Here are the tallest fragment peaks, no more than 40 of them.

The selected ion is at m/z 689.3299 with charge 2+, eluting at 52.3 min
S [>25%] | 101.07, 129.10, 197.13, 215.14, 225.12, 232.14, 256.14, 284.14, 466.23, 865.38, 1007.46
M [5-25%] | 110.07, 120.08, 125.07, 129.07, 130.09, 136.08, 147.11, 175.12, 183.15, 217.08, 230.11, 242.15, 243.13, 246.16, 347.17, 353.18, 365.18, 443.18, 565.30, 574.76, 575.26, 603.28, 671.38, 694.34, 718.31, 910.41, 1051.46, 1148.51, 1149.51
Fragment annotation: 101.07: imm(Q); 129.10: y1-H2O+; 130.09: y1-NH3+; 147.11: y1+; 215.14: a2+; 225.12: b2-H2O+; 243.13: b2+; 353.18: b3-H2O+; 365.18: y2+; 443.18: PSEE internal; 466.23: y3+; 565.30: y4+; 694.34: y5+; 910.41: y7+; 1007.46: y8+
Shortlist:
#1 ELQPSEEVTW[+31.9898]K, probable
Mods: dioxidation on W10; Molecular formula: C60H92N14O23; Matched intensity: 52%; Cleavages seen: 8 of 10; Protein match: NADH dehydrogenase [ubiquinone] 1 beta subcomplex subunit 1 (NDUFB1, O75438); Protein's organism: Homo sapiens; Precursor neutral mass: 1376.645 Da

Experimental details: The study's record names Caenorhabditis elegans and Homo sapiens. Proteins were digested with trypsin. Instrument used: Q Exactive HF. Fragmentation used: HCD.